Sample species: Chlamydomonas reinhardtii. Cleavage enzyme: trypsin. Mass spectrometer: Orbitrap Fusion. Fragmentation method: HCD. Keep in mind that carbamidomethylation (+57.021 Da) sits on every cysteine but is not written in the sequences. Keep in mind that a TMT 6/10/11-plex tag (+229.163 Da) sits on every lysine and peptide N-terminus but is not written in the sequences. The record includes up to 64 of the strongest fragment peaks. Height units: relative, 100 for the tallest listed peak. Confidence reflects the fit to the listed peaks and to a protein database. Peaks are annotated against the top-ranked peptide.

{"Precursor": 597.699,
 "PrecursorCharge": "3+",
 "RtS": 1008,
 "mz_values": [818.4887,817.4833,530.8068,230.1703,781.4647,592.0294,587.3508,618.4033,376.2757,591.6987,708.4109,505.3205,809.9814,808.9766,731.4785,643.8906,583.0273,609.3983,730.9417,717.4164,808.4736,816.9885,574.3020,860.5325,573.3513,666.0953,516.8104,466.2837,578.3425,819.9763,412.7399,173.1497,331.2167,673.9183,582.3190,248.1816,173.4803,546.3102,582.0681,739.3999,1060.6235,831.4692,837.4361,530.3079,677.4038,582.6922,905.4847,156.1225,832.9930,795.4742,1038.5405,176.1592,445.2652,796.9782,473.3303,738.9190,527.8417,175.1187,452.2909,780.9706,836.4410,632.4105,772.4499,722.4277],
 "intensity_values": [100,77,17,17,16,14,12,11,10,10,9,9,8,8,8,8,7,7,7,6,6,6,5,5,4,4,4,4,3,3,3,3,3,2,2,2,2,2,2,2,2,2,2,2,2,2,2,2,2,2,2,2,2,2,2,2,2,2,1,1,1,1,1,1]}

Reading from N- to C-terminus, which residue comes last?
Lysine (K)

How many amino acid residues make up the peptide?
Residues: 9.

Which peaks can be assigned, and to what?
y1 +K = 376.2757, y2 +E = 505.3205, y3 +I = 618.4033, y4 +I = 731.4785, y5 +E = 860.5325, y6^2 +K = 609.3983, y7^2 +E = 673.9183, y8^2 +N = 730.9417, b1 +T = 331.2167, b2 +N = 445.2652, b3 +E = 574.3020, b4^2 +K = 466.2837, b5^2 +E = 530.8068, b6^2 +I = 587.3508, b7^2 +I = 643.8906, b8^2 +E = 708.4109, y8-NH3^2 = 722.4277, b6-H2O^2 = 578.3425, a3 = 546.3102, prec-H2O^3 = 591.6987, prec-NH3^3 = 592.0294, cleaved tag = 230.1703

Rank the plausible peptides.
1. TNEKEIIEK: 99%

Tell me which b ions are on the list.
b1, b2, b3, b4, b5, b6, b7 and b8.